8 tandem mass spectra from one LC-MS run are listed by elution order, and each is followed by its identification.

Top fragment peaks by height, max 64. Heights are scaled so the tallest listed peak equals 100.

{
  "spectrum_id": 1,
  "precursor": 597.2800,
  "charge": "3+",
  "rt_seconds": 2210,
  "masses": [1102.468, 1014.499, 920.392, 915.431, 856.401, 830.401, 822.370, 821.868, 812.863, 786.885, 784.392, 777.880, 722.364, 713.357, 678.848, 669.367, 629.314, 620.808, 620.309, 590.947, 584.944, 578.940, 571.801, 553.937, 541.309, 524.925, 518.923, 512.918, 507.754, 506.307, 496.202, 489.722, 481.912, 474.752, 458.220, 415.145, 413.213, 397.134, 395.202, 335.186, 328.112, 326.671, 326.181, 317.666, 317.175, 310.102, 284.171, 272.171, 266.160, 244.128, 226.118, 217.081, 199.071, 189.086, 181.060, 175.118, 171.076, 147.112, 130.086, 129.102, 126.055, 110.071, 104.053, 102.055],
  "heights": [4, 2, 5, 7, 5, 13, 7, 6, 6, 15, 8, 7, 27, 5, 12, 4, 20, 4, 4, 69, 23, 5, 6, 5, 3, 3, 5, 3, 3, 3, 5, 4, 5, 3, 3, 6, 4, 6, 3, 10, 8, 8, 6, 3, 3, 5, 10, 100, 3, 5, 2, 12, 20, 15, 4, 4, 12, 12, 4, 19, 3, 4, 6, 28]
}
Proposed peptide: ESESVDKVMDQKEHK selected as M+1
How sure: 90%
Mods: none
Cleavages seen: 14 of 14
Species: Homo sapiens
Identified fragments:
mz,ion
147.112,y1
284.171,y2
413.213,y3
541.309,y4
669.367,y5
335.186,y5^2
784.392,y6
915.431,y7
458.220,y7^2
1014.499,y8
507.754,y8^2
571.801,y9^2
629.314,y10^2
678.848,y11^2
722.364,y12^2
481.912,y12^3
786.885,y13^2
524.925,y13^3
830.401,y14^2
553.937,y14^3
217.081,b2
821.868,b14^2
129.102,y1-18
130.086,y1-17
266.160,y2-18
395.202,y3-18
326.181,y5-18^2
326.671,y5-17^2
620.309,y10-18^2
713.357,y12-18^2
777.880,y13-18^2
199.071,b2-18
328.112,b3-18
415.145,b4-18
856.401,b8-18
1102.468,b10-18
812.863,b14-18^2
102.055,a1
189.086,a2
590.947,prec-18^3
244.128,int. DK
104.053,immonium M
110.071,immonium H
620.808,y10-18^2+i
822.370,b14^2+i

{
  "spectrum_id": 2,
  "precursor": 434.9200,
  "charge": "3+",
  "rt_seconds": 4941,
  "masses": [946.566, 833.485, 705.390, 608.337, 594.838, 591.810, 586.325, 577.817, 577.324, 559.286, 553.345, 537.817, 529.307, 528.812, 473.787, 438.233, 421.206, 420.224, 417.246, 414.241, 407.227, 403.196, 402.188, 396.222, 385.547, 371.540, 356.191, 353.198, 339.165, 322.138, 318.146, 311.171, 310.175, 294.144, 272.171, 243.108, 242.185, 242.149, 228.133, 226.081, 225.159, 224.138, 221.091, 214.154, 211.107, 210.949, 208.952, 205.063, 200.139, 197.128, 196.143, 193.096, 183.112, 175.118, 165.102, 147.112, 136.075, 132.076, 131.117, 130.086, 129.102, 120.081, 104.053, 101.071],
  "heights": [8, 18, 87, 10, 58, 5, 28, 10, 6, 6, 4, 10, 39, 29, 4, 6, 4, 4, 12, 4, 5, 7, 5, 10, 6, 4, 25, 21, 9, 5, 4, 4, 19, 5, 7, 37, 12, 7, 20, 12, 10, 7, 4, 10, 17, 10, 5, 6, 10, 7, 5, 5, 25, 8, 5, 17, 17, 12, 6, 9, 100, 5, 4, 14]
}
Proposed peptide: LNQLKPGLQYK selected as M+1
How sure: 90%
Mods: none
Cleavages seen: 9 of 10
Species: Homo sapiens
Identified fragments:
mz,ion
147.112,y1
310.175,y2
438.233,y3
608.337,y5
705.390,y6
353.198,y6^2
833.485,y7
417.246,y7^2
946.566,y8
473.787,y8^2
537.817,y9^2
594.838,y10^2
228.133,b2
356.191,b3
129.102,y1-18
130.086,y1-17
420.224,y3-18
421.206,y3-17
529.307,y9-17^2
586.325,y10-17^2
211.107,b2-17
339.165,b3-17
200.139,a2
214.154,int. QL-28
242.149,int. QL
242.185,int. LK
243.108,int. NQ
396.222,int. PGLQ
559.286,int. PGLQY
101.071,immonium Q
136.075,immonium Y

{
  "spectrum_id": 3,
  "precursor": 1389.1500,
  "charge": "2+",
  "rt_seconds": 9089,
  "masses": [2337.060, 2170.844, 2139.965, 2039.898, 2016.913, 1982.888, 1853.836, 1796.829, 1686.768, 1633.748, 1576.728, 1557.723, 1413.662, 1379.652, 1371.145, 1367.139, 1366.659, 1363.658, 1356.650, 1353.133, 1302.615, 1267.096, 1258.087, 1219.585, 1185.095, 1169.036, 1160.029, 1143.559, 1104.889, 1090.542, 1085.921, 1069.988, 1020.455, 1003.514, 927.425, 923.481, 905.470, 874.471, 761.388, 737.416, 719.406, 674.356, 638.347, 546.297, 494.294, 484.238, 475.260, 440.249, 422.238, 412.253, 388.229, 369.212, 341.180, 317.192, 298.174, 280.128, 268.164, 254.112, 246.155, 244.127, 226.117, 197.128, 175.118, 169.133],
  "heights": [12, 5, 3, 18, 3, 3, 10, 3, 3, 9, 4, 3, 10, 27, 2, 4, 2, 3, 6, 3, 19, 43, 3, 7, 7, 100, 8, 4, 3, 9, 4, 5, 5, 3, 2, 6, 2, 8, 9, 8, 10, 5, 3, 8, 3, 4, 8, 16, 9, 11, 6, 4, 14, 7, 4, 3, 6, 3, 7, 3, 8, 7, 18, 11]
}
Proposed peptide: ATAPVPTVGEGYGYGHESELSQASAAAR selected as M+1
How sure: 90%
Mods: none
Cleavages seen: 25 of 27
Species: Homo sapiens
Identified fragments:
mz,ion
175.118,y1
246.155,y2
317.192,y3
388.229,y4
475.260,y5
546.297,y6
674.356,y7
761.388,y8
874.471,y9
1003.514,y10
1090.542,y11
1219.585,y12
1356.650,y13
1413.662,y14
1576.728,y15
1633.748,y16
1853.836,y18
927.425,y18^2
1982.888,y19
2039.898,y20
1020.455,y20^2
1069.988,y21^2
2337.060,y23
1169.036,y23^2
1267.096,y25^2
1302.615,y26^2
1353.133,y27^2
244.127,b3
341.180,b4
440.249,b5
638.347,b7
737.416,b8
923.481,b10
1143.559,b12
1363.658,b14
1557.723,b16
1686.768,b17
1160.029,y23-18^2
1258.087,y25-18^2
226.117,b3-18
422.238,b5-18
719.406,b8-18
905.470,b10-18
412.253,a5
1379.652,prec-18^2
169.133,int. PV-28
197.128,int. PV
268.164,int. APV
298.174,int. VPT
369.212,int. TAPV
484.238,int. PTVGE
494.294,int. PVPTV

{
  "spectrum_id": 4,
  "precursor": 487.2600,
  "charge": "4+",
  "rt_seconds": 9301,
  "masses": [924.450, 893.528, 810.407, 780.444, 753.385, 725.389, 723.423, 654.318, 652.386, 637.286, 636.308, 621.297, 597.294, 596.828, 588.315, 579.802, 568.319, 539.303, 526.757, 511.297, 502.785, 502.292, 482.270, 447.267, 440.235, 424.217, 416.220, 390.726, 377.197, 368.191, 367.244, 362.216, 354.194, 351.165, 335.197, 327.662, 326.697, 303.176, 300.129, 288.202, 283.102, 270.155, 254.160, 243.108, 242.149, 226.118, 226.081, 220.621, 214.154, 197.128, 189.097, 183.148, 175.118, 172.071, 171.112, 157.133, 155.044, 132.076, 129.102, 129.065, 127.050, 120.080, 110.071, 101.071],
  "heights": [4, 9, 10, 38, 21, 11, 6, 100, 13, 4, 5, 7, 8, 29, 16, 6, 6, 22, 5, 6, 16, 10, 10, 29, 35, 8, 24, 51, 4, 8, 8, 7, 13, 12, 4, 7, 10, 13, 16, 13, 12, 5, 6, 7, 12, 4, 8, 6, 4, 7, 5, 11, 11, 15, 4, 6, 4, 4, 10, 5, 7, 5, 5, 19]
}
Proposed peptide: RPLDDGVGNQLGALVHQR selected as M+1
How sure: 90%
Mods: none
Cleavages seen: 16 of 17
Species: Homo sapiens
Identified fragments:
mz,ion
175.118,y1
303.176,y2
440.235,y3
220.621,y3^2
539.303,y4
270.155,y4^2
652.386,y5
326.697,y5^2
723.423,y6
362.216,y6^2
780.444,y7
390.726,y7^2
893.528,y8
447.267,y8^2
511.297,y9^2
568.319,y10^2
596.828,y11^2
254.160,b2
367.244,b3
482.270,b4
597.294,b5
654.318,b6
327.662,b6^2
753.385,b7
377.197,b7^2
810.407,b8
924.450,b9
526.757,b10^2
502.785,y9-17^2
588.315,y11-17^2
636.308,b6-18
637.286,b6-17
368.191,b7-18^2
725.389,a7
129.065,int. GA
171.112,int. LG
172.071,int. GN
214.154,int. QL-28
242.149,int. QL
243.108,int. NQ
300.129,int. GNQ
101.071,immonium Q
110.071,immonium H

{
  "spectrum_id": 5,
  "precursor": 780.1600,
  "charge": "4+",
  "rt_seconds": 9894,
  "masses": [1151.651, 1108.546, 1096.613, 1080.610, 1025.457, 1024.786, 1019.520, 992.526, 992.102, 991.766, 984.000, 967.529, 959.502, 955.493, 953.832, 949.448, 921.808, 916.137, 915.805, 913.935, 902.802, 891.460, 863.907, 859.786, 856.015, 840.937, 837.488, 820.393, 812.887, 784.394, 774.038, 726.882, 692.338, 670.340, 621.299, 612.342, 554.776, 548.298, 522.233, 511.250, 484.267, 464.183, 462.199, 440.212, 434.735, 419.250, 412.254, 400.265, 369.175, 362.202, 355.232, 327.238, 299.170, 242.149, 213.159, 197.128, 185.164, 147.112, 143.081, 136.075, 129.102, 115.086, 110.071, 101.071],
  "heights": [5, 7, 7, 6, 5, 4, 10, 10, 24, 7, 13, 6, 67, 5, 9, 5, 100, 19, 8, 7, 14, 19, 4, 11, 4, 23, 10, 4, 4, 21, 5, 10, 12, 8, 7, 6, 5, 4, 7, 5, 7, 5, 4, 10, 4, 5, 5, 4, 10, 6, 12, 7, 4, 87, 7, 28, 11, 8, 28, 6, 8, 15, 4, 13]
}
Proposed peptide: AAVLGENGRVLAGQTLDINMAGEPKPDRPK
How sure: 90%
Mods: none
Cleavages seen: 19 of 29
Species: Homo sapiens
Identified fragments:
mz,ion
147.112,y1
400.265,y3
612.342,y5
837.488,y7
419.250,y7^2
670.340,y12^2
726.882,y13^2
784.394,y14^2
840.937,y15^2
891.460,y16^2
955.493,y17^2
984.000,y18^2
1019.520,y19^2
859.786,y24^3
902.802,y25^3
921.808,y26^3
959.502,y27^3
992.526,y28^3
143.081,b2
242.149,b3
355.232,b4
412.254,b5
434.735,b9^2
967.529,b10
484.267,b10^2
1080.610,b11
1151.651,b12
129.102,y1-18
115.086,a2
327.238,a4
185.164,int. VL-28
213.159,int. VL
101.071,immonium Q

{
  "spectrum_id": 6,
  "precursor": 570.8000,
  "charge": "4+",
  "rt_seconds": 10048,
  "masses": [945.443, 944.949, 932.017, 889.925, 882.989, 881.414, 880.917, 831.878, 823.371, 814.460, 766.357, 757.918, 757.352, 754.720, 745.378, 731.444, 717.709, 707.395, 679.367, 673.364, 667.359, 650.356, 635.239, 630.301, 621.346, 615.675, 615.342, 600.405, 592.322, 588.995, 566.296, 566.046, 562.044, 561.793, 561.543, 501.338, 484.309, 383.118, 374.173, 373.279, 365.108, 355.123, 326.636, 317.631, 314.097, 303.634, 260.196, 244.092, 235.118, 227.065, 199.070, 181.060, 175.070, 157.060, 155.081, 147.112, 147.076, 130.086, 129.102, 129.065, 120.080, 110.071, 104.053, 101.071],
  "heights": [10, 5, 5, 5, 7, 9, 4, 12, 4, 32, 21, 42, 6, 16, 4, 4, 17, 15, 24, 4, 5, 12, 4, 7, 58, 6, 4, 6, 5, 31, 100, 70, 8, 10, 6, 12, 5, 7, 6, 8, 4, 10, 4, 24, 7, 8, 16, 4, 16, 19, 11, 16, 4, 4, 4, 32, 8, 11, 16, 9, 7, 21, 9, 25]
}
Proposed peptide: QDSSPHLTSQRPVDMVQLLK selected as M+1
How sure: 90%
Mods: none
Cleavages seen: 14 of 19
Species: Homo sapiens
Identified fragments:
mz,ion
147.112,y1
260.196,y2
373.279,y3
501.338,y4
600.405,y5
731.444,y6
707.395,y12^2
757.918,y13^2
814.460,y14^2
882.989,y15^2
588.995,y15^3
621.346,y16^3
650.356,y17^3
679.367,y18^3
717.709,y19^3
244.092,b2
326.636,b6^2
889.925,b16^2
129.102,y1-18
130.086,y1-17
484.309,y4-17
227.065,b2-17
314.097,b3-17
635.239,b6-17
317.631,b6-18^2
374.173,b7-18^2
766.357,b14-17^2
831.878,b15-17^2
880.917,b16-18^2
881.414,b16-17^2
944.949,b17-18^2
945.443,b17-17^2
101.071,a1
566.046,prec-18^4
566.296,prec-17^4
147.076,int. SS-28
157.060,int. SS-18
175.070,int. SS
235.118,int. PH
104.053,immonium M
110.071,immonium H

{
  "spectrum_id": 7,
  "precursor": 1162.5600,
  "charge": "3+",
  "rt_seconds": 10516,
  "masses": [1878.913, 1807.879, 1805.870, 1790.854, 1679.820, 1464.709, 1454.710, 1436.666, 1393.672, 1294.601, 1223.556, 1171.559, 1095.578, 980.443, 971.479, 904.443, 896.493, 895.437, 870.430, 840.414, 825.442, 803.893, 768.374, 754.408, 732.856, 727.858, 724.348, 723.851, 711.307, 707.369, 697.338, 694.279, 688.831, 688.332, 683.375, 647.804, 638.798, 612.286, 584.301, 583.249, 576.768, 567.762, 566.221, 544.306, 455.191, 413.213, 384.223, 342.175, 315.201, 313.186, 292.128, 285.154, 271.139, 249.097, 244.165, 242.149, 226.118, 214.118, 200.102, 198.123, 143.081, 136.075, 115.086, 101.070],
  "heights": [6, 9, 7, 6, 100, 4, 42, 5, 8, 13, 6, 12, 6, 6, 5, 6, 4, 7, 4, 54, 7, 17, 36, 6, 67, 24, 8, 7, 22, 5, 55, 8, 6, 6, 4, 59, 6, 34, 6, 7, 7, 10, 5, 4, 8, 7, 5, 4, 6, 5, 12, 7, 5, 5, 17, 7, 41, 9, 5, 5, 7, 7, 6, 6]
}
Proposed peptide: QYYQQPTATAAAVAAAAQPQPSVAETYYQTAPK selected as M+1
How sure: 90%
Mods: none
Cleavages seen: 20 of 32
Species: Homo sapiens
Identified fragments:
mz,ion
244.165,y2
315.201,y3
544.306,y5
707.369,y6
870.430,y7
971.479,y8
1171.559,y10
1454.710,y13
727.858,y13^2
1679.820,y15
840.414,y15^2
1807.879,y16
904.443,y16^2
1878.913,y17
292.128,b2
455.191,b3
583.249,b4
711.307,b5
980.443,b8
1223.556,b11
1294.601,b12
1393.672,b13
1464.709,b14
1805.870,b18
1790.854,y16-17
895.437,y16-18^2
566.221,b4-17
694.279,b5-17
101.070,a1
115.086,int. AA-28
143.081,int. AA
198.123,int. QP-28
200.102,int. AQ
214.118,int. AAA
226.118,int. QP
242.149,int. AAV
271.139,int. AAQ
285.154,int. AAAA
313.186,int. AAAV
342.175,int. AAAQ
136.075,immonium Y

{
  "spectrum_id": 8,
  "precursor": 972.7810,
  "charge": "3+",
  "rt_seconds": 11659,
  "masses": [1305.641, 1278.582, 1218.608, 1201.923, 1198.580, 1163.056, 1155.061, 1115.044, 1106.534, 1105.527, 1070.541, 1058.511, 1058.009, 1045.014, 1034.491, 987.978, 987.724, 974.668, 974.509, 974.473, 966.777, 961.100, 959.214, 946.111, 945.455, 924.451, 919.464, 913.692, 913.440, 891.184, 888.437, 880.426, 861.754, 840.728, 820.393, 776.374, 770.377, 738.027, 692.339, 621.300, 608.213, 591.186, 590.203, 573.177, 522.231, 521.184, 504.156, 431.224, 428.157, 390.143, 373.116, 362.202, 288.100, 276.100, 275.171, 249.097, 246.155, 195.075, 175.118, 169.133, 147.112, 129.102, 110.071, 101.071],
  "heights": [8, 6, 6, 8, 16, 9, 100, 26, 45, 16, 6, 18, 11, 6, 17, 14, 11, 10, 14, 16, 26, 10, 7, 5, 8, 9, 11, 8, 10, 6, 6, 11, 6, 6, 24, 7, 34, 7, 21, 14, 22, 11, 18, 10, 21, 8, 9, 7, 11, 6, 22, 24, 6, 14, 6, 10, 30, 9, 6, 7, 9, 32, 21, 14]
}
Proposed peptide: QM[Oxidation]NMSPPPGNAGPVIMSIEEKMEADAR
How sure: 90%
Mods: oxidation on M2
Cleavages seen: 11 of 26
Species: Homo sapiens
Identified fragments:
mz,ion
175.118,y1
246.155,y2
820.393,y7
1278.582,y11
888.437,y16^2
1058.009,y20^2
1106.534,y21^2
1155.061,y22^2
1198.580,y23^2
276.100,b2
390.143,b3
521.184,b4
608.213,b5
373.116,b3-17
504.156,b4-17
590.203,b5-18
591.186,b5-17
101.071,a1
966.777,prec-18^3
1058.511,y20^2+i

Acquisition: The origin of the sample is Homo sapiens. The study develops serial RNA interactome capture (serIC), repeated oligo-dT purification of UV-crosslinked poly(A) RNA-protein complexes, and applies it to nuclei of proliferating K562 cells to define the nuclear RNA-binding proteome. UV-crosslinked samples are compared with non-crosslinked controls across several replicate experiments. Whole proteomes of nuclear and cytoplasmic fractions are also measured for protein abundance. Sample details: strain: K562; material: nuclei; treatment: UV crosslinking; dose: 0.4 J/cm2 UVC; extract: serial poly(A) RNA interactome capture; method: nanoLC-MS/MS Q Exactive Plus, data-dependent; fraction: strong anion exchange pH 11. Proteins were cut into peptides with trypsin. Fragmentation was done with HCD.